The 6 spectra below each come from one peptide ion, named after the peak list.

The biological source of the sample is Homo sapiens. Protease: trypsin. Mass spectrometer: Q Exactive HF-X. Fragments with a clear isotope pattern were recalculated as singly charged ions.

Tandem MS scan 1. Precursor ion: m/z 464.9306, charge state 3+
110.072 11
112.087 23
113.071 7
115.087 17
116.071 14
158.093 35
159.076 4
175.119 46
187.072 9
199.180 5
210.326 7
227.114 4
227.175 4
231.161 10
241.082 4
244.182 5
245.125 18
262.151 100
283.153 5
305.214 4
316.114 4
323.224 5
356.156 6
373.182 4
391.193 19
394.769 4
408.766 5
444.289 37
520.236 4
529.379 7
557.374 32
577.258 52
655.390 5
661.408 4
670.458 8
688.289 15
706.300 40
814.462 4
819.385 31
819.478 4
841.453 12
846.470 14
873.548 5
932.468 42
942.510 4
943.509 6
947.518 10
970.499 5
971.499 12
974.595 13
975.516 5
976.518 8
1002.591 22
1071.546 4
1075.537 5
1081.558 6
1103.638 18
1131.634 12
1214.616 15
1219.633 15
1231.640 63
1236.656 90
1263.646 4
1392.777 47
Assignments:
175.119	y1 +R
262.151	y2 +S
391.193	y3 +E
520.236	y4 +E
577.258	y5 +G
706.300	y6 +E
819.385	y7 +L
932.468	y8 +L
231.161	b1++ +[+304.2071]-R
408.766	b4++ +LLE
873.548	b5 +G
1002.591	b6 +E
1131.634	b7 +E
158.093	y1-NH3
245.125	y2-NH3
373.182	y3-H2O
688.289	y6-H2O
557.374	b2-NH3
670.458	b3-NH3
974.595	a6
1103.638	a7
1392.777	precursor
159.076	int. EG-CO
187.072	int. EG
199.180	int. LL-CO
227.175	int. LL
316.114	int. EGE
112.087	imm(R-NH3)
305.214	whole tag
Assignment: [+304.2071]-RLLEGEESR
Probability correct: 0.99
Mods: a TMTpro tag on the N-terminus

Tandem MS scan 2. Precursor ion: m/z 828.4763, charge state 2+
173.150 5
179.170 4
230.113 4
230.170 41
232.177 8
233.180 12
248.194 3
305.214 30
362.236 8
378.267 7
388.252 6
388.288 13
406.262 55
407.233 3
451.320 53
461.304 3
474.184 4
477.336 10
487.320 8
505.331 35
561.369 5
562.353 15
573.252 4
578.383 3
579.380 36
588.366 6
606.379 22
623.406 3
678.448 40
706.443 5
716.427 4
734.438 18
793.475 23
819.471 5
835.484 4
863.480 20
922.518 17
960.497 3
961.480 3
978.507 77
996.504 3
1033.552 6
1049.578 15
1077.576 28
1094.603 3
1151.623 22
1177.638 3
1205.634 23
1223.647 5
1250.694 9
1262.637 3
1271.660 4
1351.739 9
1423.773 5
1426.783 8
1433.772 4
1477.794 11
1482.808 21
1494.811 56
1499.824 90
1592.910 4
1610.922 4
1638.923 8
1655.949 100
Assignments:
451.320	y1 +K[+304.2071]
579.380	y2 +Q
678.448	y3 +V
793.475	y4 +D
922.518	y5 +E
1151.623	y7 +TQ
1250.694	y8 +V
406.262	b1 +[+304.2071]-T
505.331	b2 +V
606.379	b3 +T
734.438	b4 +Q
863.480	b5 +E
978.507	b6 +D
1077.576	b7 +V
1205.634	b8 +Q
561.369	y2-H2O
562.353	y2-NH3
1033.552	y6-NH3
487.320	b2-H2O
588.366	b3-H2O
716.427	b4-H2O
960.497	b6-H2O
961.480	b6-NH3
378.267	a1
477.336	a2
578.383	a3
706.443	a4
835.484	a5
1049.578	a7
1177.638	a8
819.471	precursor-H2O++
1655.949	precursor
230.113	int. TQ
474.184	int. TQED
305.214	whole tag
Assignment: [+304.2071]-TVTQEDVQK[+304.2071]
Probability correct: 0.99
Mods: a TMTpro tag on the N-terminus and a TMTpro tag on K9

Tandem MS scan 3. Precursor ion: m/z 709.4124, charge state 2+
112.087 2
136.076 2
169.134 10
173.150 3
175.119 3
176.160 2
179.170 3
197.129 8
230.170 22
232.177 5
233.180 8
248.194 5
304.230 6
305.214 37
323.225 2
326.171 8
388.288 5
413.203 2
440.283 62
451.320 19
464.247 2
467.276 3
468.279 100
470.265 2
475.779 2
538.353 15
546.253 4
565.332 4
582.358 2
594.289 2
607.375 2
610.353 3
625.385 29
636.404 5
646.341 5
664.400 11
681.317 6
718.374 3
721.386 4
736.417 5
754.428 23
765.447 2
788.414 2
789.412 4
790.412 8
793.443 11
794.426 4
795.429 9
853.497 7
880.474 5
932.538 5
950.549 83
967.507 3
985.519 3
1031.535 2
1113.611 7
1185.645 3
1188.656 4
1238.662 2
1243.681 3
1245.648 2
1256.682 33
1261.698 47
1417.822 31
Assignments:
451.320	y1 +K[+304.2071]
538.353	y2 +S
625.385	y3 +S
754.428	y4 +E
853.497	y5 +V
950.549	y6 +P
475.779	y6++
468.279	b1 +[+304.2071]-Y
565.332	b2 +P
664.400	b3 +V
793.443	b4 +E
880.474	b5 +S
967.507	b6 +S
607.375	y3-H2O
736.417	y4-H2O
932.538	y6-H2O
440.283	a1
636.404	a3
765.447	a4
1417.822	precursor
169.134	int. PV-CO
197.129	int. PV
326.171	int. PVE
413.203	int. PVES
136.076	imm(Y)
305.214	whole tag
Assignment: [+304.2071]-YPVESSK[+304.2071]
Probability correct: 0.99
Mods: a TMTpro tag on the N-terminus and a TMTpro tag on K7

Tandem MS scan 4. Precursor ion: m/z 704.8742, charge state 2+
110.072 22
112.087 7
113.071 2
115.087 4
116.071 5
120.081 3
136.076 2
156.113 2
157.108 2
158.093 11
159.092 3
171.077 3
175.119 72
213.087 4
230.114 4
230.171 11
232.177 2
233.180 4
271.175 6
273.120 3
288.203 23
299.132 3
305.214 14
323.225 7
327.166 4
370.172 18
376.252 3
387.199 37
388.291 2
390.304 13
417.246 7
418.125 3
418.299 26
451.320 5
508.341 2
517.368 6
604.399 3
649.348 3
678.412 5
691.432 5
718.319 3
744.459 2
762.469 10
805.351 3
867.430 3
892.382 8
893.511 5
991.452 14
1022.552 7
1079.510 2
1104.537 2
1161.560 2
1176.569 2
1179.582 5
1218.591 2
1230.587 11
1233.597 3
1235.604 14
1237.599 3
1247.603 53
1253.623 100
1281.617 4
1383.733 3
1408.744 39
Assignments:
175.119	y1 +R
387.199	y3 +PD
718.319	y6 +AME
805.351	y7 +S
892.382	y8 +S
991.452	y9 +V
418.299	b1 +[+304.2071]-I
517.368	b2 +V
604.399	b3 +S
691.432	b4 +S
762.469	b5 +A
893.511	b6 +M
1022.552	b7 +E
157.108	y1-H2O
158.093	y1-NH3
273.120	y2-NH3
370.172	y3-NH3
744.459	b5-H2O
390.304	a1
1408.744	precursor
112.087	imm(R-NH3)
305.214	whole tag
Assignment: [+304.2071]-IVSSAMEPDR
Probability correct: 0.99
Mods: a TMTpro tag on the N-terminus

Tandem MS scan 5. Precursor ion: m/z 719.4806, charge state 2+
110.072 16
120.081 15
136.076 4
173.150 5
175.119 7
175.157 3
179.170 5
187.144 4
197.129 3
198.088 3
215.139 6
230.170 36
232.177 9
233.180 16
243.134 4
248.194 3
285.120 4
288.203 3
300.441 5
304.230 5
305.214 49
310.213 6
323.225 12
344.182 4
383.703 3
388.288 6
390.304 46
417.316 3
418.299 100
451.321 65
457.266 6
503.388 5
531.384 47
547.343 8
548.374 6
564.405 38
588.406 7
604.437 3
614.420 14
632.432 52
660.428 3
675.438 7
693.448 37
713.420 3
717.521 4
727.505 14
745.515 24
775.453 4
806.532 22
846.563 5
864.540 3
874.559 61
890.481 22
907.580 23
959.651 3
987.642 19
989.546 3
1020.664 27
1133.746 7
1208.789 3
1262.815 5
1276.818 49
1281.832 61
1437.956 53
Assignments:
451.321	y1 +K[+304.2071]
564.405	y2 +I
693.448	y3 +E
806.532	y4 +I
907.580	y5 +T
1020.664	y6 +L
418.299	b1 +[+304.2071]-I
531.384	b2 +L
632.432	b3 +T
745.515	b4 +I
874.559	b5 +E
987.642	b6 +I
675.438	y3-H2O
614.420	b3-H2O
727.505	b4-H2O
390.304	a1
503.388	a2
604.437	a3
717.521	a4
846.563	a5
959.651	a6
1437.956	precursor
187.144	int. LT-CO
197.129	int. LT-H2O
215.139	int. LT
243.134	int. IE
344.182	int. TIE
457.266	int. LTIE
305.214	whole tag
Assignment: [+304.2071]-ILTIEIK[+304.2071]
Probability correct: 0.99
Mods: a TMTpro tag on the N-terminus and a TMTpro tag on K7

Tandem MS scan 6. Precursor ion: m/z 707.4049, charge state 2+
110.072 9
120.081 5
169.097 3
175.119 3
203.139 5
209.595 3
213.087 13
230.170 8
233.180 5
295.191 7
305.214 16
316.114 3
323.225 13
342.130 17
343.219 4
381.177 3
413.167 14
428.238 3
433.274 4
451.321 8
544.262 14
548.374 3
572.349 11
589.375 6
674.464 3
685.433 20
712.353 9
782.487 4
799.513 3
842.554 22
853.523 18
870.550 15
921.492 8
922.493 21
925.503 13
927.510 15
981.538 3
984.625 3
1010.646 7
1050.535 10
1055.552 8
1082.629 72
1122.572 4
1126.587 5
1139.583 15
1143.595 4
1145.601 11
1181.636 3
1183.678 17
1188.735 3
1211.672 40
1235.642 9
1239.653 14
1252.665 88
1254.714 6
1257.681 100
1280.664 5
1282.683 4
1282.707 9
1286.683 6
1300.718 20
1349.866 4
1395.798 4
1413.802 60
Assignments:
203.139	y2 +AI
544.262	y5 +PDE
712.353	y7 +PA
981.538	y9 +RL
433.274	b1 +[+304.2071]-Q
589.375	b2 +R
799.513	b4 +LP
870.550	b5 +A
1082.629	b7 +PD
1211.672	b8 +E
1282.707	b9 +A
572.349	b2-NH3
685.433	b3-NH3
782.487	b4-NH3
853.523	b5-NH3
674.464	a3
842.554	a5
1183.678	a8
1254.714	a9
1413.802	precursor
316.114	int. DEA
342.130	int. PDE
381.177	int. PAPD
413.167	int. APDE
305.214	whole tag
Assignment: [+304.2071]-QRLPAPDEAI
Probability correct: 0.99
Mods: a TMTpro tag on the N-terminus